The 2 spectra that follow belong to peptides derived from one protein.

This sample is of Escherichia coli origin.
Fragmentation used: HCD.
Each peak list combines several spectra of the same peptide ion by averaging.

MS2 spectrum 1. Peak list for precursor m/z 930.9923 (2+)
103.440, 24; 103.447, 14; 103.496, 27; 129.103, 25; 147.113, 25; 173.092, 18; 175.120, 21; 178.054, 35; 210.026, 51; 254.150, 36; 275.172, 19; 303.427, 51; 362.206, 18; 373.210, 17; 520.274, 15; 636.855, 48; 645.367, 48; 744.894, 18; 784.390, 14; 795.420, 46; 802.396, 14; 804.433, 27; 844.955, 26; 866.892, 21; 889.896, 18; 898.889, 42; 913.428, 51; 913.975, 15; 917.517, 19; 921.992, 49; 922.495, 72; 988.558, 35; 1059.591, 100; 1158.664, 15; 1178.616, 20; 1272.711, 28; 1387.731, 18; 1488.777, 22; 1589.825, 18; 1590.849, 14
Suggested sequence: ATVTTDNVAALRQGTSGAK (secure, 99%)
What each peak is:
103.440, 24 ?; 103.447, 14 ?; 103.496, 27 ?; 129.103, 25 y1-H2O; 147.113, 25 y1; 173.092, 18 b2; 175.120, 21 ?; 178.054, 35 ?; 210.026, 51 ?; 254.150, 36 b3-H2O; 275.172, 19 y3; 303.427, 51 ?; 362.206, 18 y4; 373.210, 17 b4; 520.274, 15 y6; 636.855, 48 y13 2+; 645.367, 48 ?; 744.894, 18 y15 2+; 784.390, 14 b8-H2O; 795.420, 46 y16 2+; 802.396, 14 b8; 804.433, 27 y8; 844.955, 26 y17 2+; 866.892, 21 ?; 889.896, 18 ?; 898.889, 42 ?; 913.428, 51 ?; 913.975, 15 ?; 917.517, 19 y9; 921.992, 49 precursor-H2O 2+; 922.495, 72 precursor-H2O 2+ isotope; 988.558, 35 y10; 1059.591, 100 y11; 1158.664, 15 y12; 1178.616, 20 ?; 1272.711, 28 y13; 1387.731, 18 y14; 1488.777, 22 y15; 1589.825, 18 y16; 1590.849, 14 y16 isotope

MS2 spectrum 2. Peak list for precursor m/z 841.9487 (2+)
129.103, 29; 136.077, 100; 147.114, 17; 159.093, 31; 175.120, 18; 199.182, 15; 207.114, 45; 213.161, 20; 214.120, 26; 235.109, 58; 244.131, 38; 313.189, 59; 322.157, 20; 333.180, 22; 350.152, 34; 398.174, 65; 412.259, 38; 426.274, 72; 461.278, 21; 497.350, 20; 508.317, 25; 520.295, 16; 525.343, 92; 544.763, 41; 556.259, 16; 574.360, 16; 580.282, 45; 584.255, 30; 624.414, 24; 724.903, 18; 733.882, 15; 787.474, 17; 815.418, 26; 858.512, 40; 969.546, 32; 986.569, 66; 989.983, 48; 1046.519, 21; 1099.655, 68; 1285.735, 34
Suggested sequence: AYYWIQANVLKADK (secure, 99%)
What each peak is:
129.103, 29 y1-H2O; 136.077, 100 immonium Y; 147.114, 17 y1; 159.093, 31 immonium W; 175.120, 18 ?; 199.182, 15 ?; 207.114, 45 a2; 213.161, 20 VL internal; 214.120, 26 NV internal; 235.109, 58 b2; 244.131, 38 y2-H2O; 313.189, 59 IQA internal; 322.157, 20 YW-CO internal; 333.180, 22 y3; 350.152, 34 YW internal; 398.174, 65 b3; 412.259, 38 ?; 426.274, 72 ?; 461.278, 21 y4; 497.350, 20 ?; 508.317, 25 ?; 520.295, 16 ?; 525.343, 92 ?; 544.763, 41 ?; 556.259, 16 a4; 574.360, 16 y5; 580.282, 45 ?; 584.255, 30 b4; 624.414, 24 ?; 724.903, 18 y12 2+; 733.882, 15 ?; 787.474, 17 y7; 815.418, 26 ?; 858.512, 40 y8; 969.546, 32 y9-NH3; 986.569, 66 y9; 989.983, 48 ?; 1046.519, 21 ?; 1099.655, 68 y10; 1285.735, 34 y11

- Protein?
  TraT complement resistance protein (traT, P13979).

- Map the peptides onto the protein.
  AYYWIQANVLKADK (91-104), ATVTTDNVAALRQGTSGAK (179-197).

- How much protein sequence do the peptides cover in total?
  In residues: 33 of 244, or 14%.